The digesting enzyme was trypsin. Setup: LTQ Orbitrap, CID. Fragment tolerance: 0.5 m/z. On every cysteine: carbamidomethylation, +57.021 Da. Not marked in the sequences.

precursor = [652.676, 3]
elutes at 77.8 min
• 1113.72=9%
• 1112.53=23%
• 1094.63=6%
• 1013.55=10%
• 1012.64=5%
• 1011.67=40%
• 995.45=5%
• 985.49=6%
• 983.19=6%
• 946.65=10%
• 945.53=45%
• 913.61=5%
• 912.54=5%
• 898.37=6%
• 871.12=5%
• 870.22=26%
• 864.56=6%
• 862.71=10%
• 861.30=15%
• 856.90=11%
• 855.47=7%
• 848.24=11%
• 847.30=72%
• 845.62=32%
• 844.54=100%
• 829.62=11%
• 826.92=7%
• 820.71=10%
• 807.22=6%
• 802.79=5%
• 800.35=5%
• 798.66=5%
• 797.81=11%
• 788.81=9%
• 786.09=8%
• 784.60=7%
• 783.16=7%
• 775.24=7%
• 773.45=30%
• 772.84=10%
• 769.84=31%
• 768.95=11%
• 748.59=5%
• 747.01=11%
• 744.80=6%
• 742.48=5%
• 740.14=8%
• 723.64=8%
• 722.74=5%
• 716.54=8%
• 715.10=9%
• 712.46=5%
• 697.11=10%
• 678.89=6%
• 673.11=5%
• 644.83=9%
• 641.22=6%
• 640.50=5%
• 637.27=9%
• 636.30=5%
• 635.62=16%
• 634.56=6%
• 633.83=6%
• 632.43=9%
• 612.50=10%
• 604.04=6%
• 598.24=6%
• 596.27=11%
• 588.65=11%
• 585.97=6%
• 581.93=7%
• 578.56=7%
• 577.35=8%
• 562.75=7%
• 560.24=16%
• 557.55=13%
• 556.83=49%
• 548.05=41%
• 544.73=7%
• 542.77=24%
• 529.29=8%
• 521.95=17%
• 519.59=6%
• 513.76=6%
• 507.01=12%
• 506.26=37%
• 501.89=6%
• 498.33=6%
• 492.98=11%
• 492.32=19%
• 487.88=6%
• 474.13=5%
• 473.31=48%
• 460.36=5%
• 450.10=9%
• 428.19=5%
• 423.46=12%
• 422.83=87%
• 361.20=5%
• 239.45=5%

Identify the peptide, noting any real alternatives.
LFAHEWAGVTPDIMAVAK
Reliability: very strong, 99%
Other candidates: none

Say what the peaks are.
422.83	y8++
473.31	y9++
506.26	b9++
548.05	b10-H2O++
556.83	b10++
598.24	b5+
632.43	y6+
820.71	b15++
844.54	y8+
845.62	y8+ isotope
855.47	b7+
870.22	b16++
912.54	b8+
945.53	y9+
946.65	y9+ isotope
1011.67	b9+
1012.64	b9+ isotope
1112.53	b10+
1113.72	b10+ isotope

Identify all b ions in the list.
b5, b7, b8, b9, b10, b15 and b16.

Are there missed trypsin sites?
None were missed.